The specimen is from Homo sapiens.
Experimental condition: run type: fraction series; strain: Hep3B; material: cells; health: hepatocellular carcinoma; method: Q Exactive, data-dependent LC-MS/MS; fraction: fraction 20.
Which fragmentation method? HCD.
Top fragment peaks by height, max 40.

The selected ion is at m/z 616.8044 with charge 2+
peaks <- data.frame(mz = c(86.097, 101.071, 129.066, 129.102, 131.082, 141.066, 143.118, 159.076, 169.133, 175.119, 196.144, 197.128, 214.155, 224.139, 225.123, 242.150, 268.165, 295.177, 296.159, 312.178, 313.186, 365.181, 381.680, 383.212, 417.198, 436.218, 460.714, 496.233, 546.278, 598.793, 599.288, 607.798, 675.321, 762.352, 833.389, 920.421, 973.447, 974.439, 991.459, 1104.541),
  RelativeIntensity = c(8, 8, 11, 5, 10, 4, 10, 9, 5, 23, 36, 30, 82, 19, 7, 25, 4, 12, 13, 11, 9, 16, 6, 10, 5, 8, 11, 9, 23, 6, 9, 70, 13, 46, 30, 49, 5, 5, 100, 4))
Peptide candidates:
#1 QIASASEYAHR, high
Modifications: none
Monoisotopic mass: 1231.5945 Da
Error: -0.2 ppm
Cleavages seen: 10 of 10
Taxon: Homo sapiens
Precursor neutral mass: 1231.594 Da
Order taken from the database: none
Fragment assignments:
ion	m/z
y1 +R	175.12
y2 +H	312.18
y3 +A	383.21
y4 +Y	546.28
y5 +E	675.32
y6 +S	762.35
y6^2+	381.68
y7 +A	833.39
y7^2+	417.20
y8 +S	920.42
y8^2+	460.71
y9 +A	991.46
y9^2+	496.23
y10 +I	1104.54
b2 +QI	242.15
b3 +A	313.19
y9-H2O	973.45
y9-NH3	974.44
b2-H2O	224.14
b2-NH3	225.12
b3-H2O	295.18
b3-NH3	296.16
a1	101.07
a2	214.16
precursor-H2O^2+	607.80
internal AS-CO	131.08
internal AS-H2O	141.07
internal AS	159.08
imm L/I	86.10